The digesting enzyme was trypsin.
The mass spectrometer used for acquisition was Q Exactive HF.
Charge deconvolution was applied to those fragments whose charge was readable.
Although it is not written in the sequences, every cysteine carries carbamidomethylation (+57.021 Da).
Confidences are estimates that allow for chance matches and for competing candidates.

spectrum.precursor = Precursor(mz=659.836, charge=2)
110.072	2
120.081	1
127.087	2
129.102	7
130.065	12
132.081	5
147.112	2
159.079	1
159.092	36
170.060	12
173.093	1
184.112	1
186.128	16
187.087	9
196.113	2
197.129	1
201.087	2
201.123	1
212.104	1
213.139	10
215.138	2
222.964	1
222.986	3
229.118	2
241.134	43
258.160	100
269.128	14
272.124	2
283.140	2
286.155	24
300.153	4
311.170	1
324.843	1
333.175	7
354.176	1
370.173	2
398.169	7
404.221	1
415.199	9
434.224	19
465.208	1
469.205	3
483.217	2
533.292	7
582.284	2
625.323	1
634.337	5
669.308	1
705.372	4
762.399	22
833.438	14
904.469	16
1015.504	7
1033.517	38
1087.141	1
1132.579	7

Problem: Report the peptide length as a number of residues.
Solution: Length: 13 residues.

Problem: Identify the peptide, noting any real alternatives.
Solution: WVEAAGATVTGEK (99%)

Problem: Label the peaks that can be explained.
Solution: 147.11: y1+, 333.18: y3+, 434.22: y4+, 533.29: y5+, 634.34: y6+, 705.37: y7+, 762.40: y8+, 833.44: y9+, 904.47: y10+, 1033.52: y11+, 1132.58: y12+, 286.16: b2+, 415.20: b3+, 129.10: y1-H2O+, 1015.50: y11-H2O+, 258.16: a2+, 173.09: internal AT, 201.09: internal EA, 201.12: internal TV, 229.12: internal VE, 272.12: internal EAA, 300.15: internal VEA, 159.09: imm W

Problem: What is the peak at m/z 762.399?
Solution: Peak at m/z 762.399, assigned y8+: the last 8 residues (GATVTGEK), charge 1+.